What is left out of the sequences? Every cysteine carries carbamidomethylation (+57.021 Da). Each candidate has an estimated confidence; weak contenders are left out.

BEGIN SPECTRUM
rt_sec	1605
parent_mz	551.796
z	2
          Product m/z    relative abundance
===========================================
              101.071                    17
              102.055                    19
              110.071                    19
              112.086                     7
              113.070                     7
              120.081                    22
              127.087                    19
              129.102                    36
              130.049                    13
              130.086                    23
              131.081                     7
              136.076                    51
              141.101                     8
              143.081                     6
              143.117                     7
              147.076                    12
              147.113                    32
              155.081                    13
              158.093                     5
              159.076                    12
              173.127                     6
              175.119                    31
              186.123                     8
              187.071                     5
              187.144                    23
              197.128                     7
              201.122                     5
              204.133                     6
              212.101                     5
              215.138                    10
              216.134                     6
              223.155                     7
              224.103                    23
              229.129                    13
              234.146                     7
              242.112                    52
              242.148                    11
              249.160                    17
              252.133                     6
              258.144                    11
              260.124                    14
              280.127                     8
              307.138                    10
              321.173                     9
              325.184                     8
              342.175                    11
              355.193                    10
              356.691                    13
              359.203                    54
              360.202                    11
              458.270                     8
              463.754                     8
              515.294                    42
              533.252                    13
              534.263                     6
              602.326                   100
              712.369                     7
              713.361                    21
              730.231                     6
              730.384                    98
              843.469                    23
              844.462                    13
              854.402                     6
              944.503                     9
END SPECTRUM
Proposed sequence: ASTLQSGVPSR (0.99)
Modified residues: none | Formula: C45H79N15O17 | Calculated mass: 1101.5778 Da | Matched intensity: 54% | Backbone bonds with an ion: 8 of 10 | Termini: one end was not made by the enzyme
Annotated peaks: y1 175.119 | y3 359.203 | y4 458.270 | y5 515.294 | y6 602.326 | y7 730.384 | y8 843.469 | b2 159.076 | b3 260.124 | y1-NH3 158.093 | y3-NH3 342.175 | y7-H2O 712.369 | y7-NH3 713.361 | y7-H2O 2+ 356.691 | y9-H2O 2+ 463.754 | b3-H2O 242.112 | b4-H2O 355.193 | a2 131.081 | TL-CO internal 187.144 | VP internal 197.128 | TL internal 215.138 | LQ internal 242.148 | imm(Q) 101.071 | imm(R-NH3) 112.086

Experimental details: The sample was prepared from Homo sapiens. Enzyme: trypsin. The peptide ions were fragmented by HCD.